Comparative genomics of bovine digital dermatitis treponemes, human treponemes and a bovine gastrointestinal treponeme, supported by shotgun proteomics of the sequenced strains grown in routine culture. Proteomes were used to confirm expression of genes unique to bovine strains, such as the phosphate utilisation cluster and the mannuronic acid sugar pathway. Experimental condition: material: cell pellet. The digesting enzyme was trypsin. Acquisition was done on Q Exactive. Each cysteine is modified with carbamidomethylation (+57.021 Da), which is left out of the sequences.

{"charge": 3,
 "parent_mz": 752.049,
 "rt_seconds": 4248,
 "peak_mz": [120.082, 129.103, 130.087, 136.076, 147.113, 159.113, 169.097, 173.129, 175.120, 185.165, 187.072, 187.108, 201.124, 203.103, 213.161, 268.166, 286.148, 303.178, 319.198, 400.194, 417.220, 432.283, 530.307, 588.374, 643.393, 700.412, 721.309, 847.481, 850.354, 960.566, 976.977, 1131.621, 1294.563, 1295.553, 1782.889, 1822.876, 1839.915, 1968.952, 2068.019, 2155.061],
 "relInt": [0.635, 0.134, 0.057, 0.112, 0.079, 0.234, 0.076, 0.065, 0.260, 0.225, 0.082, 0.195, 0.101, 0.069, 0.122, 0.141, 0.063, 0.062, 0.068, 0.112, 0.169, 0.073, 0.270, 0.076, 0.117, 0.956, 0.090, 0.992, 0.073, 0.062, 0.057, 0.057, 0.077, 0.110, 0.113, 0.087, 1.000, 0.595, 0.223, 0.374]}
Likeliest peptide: VSVEGPQEFQGNIFGLINQR with a sodium ion in place of a proton (+21.982 Da); the site is not settled
P(correct): 90%
Protein match: Elongation factor G (fusA, A0A0B7GY56)
Protein positions: 603-622
Peak annotations: y1 at 175.120, y2 at 303.178, y3 at 417.220, y4 at 530.307, y5 at 643.393, y6 at 700.412, y7 at 847.481, y8 at 960.566, y10 at 1131.621, y15 at 1782.889, y16 at 1839.915, y17 at 1968.952, y18 at 2068.019, y19 at 2155.061, b2 at 187.108, b12 at 1294.563, y2-NH3 at 286.148, y3-NH3 at 400.194, y16-NH3 at 1822.876, b2-H2O at 169.097, b3-H2O at 268.166, a2 at 159.113, int(EG) at 187.072, Imm-F at 120.082